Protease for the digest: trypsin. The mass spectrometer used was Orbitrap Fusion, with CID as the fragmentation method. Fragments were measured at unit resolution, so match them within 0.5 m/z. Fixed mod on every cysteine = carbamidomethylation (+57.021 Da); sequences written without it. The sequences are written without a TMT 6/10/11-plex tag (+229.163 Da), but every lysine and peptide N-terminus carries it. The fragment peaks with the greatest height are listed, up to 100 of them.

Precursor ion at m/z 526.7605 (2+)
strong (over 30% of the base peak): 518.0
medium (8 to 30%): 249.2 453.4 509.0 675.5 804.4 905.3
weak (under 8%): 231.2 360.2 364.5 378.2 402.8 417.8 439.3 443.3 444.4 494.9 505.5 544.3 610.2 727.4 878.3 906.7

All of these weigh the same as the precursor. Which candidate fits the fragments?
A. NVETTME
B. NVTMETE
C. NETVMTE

Candidate B.

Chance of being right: 0.99
Peak identities: 249.2 y2, 378.2 y3, 509.0 y4, 544.3 b3, 675.5 b4, 804.4 b5, 905.3 b6, 518.0 precursor-H2O++